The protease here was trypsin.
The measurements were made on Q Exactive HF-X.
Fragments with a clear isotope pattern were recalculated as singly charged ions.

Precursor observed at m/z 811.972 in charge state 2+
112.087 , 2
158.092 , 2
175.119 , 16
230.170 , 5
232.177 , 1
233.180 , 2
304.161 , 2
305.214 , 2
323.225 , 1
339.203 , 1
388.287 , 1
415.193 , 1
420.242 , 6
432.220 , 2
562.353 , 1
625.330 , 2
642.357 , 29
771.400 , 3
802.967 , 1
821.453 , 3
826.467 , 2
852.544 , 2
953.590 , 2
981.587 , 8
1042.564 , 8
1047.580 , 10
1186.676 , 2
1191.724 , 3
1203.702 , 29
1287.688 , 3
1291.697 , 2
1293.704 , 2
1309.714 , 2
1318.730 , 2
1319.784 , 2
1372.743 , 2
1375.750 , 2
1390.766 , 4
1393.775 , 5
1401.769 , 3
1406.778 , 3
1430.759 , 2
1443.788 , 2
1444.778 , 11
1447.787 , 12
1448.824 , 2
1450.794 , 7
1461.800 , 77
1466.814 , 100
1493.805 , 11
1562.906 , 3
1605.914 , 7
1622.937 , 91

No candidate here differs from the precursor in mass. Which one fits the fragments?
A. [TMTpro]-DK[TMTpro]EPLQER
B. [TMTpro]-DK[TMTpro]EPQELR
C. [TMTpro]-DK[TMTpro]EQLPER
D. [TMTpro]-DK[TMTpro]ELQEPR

A. Matched fragment ions of the b and y series: 12 for A, 8 for B, 10 for C and 8 for D.

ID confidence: 99%
Fragment ions: 112.09 -> imm(R-17) | 158.09 -> y1-17 | 175.12 -> y1 | 304.16 -> y2 | 305.21 -> tag ion | 339.20 -> PLQ internal | 415.19 -> y3-17 | 420.24 -> b1 | 432.22 -> y3 | 625.33 -> y5-17 | 642.36 -> y5 | 771.40 -> y6 | 802.97 -> parent-18^2 | 852.54 -> b2 | 953.59 -> a3 | 981.59 -> b3 | 1186.68 -> y7-17 | 1191.72 -> b5 | 1203.70 -> y7 | 1319.78 -> b6 | 1448.82 -> b7 | 1622.94 -> parent